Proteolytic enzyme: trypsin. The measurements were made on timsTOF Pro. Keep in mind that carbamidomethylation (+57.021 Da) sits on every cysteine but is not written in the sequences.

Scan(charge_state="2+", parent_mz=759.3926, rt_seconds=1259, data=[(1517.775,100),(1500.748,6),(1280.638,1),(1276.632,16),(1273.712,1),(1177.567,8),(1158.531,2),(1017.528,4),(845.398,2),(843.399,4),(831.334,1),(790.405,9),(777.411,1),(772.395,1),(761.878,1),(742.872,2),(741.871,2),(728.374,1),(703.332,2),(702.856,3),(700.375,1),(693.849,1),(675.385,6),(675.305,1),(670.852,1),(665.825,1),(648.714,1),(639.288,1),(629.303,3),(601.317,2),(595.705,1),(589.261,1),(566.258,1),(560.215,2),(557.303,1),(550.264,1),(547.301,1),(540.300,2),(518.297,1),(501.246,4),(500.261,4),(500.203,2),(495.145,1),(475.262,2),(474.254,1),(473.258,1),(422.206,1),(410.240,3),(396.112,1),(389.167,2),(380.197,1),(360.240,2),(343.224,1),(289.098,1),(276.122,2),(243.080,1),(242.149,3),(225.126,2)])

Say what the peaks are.
ion	m/z
precursor	1517.775
y11	1276.632
y7	790.405
y10	1177.567
y6	675.385
y9	1017.528
b4	501.246
y9-H2O^2	500.261
b7	843.399
b5	629.303
y12^2	702.856
b2	242.149
y4	475.262
b2-NH3	225.126
b10	1158.531
y3	360.240
y12-H2O^2	693.849
y7-H2O	772.395
a6	700.375
y5-NH3	557.303
b6	728.374

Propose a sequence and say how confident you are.
LQVCQVDTVDGRK, probability 99%